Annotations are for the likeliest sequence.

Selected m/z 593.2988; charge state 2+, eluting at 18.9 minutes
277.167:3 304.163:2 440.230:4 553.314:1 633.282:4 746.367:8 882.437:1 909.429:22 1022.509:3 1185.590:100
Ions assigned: y2 = 304.163, y5 = 633.282, y6 = 746.367, y7 = 909.429, y8 = 1022.509, b2 = 277.167, b3 = 440.230, b4 = 553.314, b7 = 882.437, precursor = 1185.590
Likeliest peptide: (+26.02)-HLYLAEEER (fairly high)
Calculated mass: 1184.5826 Da
Error: +0.4 ppm
Matched intensity: 100%
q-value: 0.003
Source protein: Thyroid transcription factor 1-associated protein 26 (CCDC59, Q9P031)
Position in protein: 95-103
Precursor neutral mass: 1184.583 Da

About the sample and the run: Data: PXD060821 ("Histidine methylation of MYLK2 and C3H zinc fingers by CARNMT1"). Organisms in this study: Caenorhabditis elegans and Homo sapiens. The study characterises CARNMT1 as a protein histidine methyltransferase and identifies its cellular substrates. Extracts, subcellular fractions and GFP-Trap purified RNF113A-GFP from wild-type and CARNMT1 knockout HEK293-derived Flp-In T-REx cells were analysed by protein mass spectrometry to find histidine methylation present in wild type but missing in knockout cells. Conditions of this sample: strain: Flp-In T-REx 293 (HEK293-derived). Cleaved with trypsin. Source instrument: timsTOF Pro.